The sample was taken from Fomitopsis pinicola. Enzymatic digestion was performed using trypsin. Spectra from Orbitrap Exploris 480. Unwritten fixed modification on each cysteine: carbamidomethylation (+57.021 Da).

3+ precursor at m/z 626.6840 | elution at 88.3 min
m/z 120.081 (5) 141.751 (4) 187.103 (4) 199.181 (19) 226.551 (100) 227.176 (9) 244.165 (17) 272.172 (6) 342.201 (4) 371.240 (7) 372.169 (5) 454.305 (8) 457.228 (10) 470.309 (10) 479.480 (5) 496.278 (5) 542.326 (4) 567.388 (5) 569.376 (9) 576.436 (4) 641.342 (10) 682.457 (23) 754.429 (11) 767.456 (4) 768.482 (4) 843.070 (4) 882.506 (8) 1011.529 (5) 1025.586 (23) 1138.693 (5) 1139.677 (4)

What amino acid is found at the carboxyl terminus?
K, lysine.

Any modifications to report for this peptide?
No modification to report.

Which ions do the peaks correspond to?
y2 +PK (244.165); y4 +PI (454.305); y5 +L (567.388); y7 +AE (767.456); y8 +D (882.506); y9 +E (1011.529); b3 +SHF (372.169); b6 +VGL (641.342); b7 +L (754.429); imm F (120.081)

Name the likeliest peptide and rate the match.
SHFVGLLLEDAELPIPK, 99%

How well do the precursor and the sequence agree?
Calc. m/z 626.6839, error +0.2 ppm.

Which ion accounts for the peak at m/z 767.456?
The signal at m/z 767.456 corresponds to y7, namely the last 7 residues (AELPIPK), charge 1+.

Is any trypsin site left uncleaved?
There are none.